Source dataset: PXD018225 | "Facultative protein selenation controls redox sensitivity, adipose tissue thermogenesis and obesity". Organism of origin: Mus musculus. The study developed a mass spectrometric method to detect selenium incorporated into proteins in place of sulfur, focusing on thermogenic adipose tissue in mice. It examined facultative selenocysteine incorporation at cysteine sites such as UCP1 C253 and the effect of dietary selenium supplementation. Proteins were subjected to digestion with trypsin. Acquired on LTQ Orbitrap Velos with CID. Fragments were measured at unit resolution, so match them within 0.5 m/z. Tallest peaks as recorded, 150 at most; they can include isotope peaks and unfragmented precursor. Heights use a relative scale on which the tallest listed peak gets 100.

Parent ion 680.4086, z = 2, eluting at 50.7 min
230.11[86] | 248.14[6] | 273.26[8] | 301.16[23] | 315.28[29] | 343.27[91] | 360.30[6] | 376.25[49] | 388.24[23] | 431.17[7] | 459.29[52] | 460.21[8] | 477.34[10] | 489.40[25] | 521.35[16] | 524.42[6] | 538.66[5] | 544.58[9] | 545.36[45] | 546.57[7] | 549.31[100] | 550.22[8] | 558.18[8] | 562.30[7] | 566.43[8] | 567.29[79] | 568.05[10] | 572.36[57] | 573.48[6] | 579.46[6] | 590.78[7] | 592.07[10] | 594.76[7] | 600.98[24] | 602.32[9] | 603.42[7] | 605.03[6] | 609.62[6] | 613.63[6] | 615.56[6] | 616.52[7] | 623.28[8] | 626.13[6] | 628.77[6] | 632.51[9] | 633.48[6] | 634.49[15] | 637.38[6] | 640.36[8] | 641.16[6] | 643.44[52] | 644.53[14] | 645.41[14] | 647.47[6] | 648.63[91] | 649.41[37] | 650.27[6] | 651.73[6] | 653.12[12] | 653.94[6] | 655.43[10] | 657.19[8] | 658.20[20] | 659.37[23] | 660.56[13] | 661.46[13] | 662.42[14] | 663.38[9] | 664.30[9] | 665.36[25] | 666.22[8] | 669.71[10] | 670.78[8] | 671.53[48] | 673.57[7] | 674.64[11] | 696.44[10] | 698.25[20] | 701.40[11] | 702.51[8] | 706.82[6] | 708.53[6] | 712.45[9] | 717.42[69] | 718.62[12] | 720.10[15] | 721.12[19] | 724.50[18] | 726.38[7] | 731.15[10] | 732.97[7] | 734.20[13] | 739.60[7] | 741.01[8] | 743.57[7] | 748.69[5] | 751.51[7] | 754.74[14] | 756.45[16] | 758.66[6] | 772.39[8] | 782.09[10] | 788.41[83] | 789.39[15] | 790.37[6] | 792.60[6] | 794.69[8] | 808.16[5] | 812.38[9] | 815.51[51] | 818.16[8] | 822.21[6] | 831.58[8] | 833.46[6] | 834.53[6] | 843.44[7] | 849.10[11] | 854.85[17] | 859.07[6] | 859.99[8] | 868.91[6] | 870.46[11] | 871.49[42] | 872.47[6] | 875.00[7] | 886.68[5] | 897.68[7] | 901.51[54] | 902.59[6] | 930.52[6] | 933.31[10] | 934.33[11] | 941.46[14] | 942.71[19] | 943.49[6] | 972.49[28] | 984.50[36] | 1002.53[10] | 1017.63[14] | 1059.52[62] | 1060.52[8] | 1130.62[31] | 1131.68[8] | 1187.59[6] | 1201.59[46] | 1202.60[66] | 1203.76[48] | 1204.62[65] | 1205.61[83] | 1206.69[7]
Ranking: {"(tmt)-ASALAC(nem)LK(tmt)": 0.99}
PTMs: a TMT 6/10/11-plex tag on the N-terminus, N-ethylmaleimide on C6 and a TMT 6/10/11-plex tag on K8 | Chemical formula: C55[13C]8H108N12[15N]2O16S | Monoisotopic mass: 1358.7998 Da | Share of listed intensity explained: 29% | Bonds covered: 7 of 7 | From protein: Dihydrolipoyllysine-residue acetyltransferase component of pyruvate dehydrogenase complex, mitochondrial (Dlat, Q8BMF4) | Species: Mus musculus | Stretches of unproven order: none
Ions assigned: 273.26 a1, 301.16 b1, 360.30 a2, 376.25 y1, 388.24 b2, 431.17 a3, 459.29 b3, 460.21 b3 M+1, 489.40 y2, 572.36 b4, 573.48 b4 M+1, 643.44 b5, 644.53 b5 M+1, 671.53 prec-H2O(2+), 717.42 y3, 788.41 y4, 789.39 y4 M+1, 843.44 a6, 871.49 b6, 872.47 b6 M+1, 901.51 y5, 902.59 y5 M+1, 972.49 y6, 984.50 b7, 1059.52 y7, 1060.52 y7 M+1